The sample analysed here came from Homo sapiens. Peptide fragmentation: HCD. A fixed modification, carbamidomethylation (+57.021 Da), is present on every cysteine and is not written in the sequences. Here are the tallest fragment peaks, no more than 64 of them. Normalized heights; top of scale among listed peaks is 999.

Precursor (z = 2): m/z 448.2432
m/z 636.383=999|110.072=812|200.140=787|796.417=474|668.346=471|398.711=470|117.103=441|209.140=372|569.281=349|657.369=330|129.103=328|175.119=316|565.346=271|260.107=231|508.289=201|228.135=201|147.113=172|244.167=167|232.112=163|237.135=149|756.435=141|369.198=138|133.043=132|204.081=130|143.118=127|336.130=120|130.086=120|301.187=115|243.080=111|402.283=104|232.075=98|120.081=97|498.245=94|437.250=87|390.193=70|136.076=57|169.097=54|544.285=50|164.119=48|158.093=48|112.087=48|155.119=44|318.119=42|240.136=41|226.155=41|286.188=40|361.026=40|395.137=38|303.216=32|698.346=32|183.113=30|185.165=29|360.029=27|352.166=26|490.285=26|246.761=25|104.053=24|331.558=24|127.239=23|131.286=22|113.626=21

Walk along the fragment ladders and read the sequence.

For the precursor at m/z 448.2432 in charge state 2+, the neutral mass is 894.472 Da.

y ions: C-terminus first, starting mass water plus a proton (19.018):
y1 147.113: +128.095 = K
y2 303.216: +156.103 = R
y3 402.283: +99.067 = V
y4 565.346: +163.063 = Y
y5 636.383: +71.037 = A
y6 796.417: +160.034 = C(+57.02)
Remainder from the last y ion to MH+: 99.06 = V

Matched peptide: VCAYVRK. Calculated mass: 894.475 Da.

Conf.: 99%
What each peak is: 112.087 [immonium R-NH3], 129.103 [y1-H2O], 130.086 [y1-NH3], 133.043 [immonium C(cam)], 136.076 [immonium Y], 147.113 [y1], 232.112 [a2], 260.107 [b2], 286.188 [y2-NH3], 303.216 [y2], 390.193 [y6-NH3^2+], 395.137 [internal-CAY], 398.711 [y6^2+], 402.283 [y3], 565.346 [y4], 636.383 [y5], 796.417 [y6]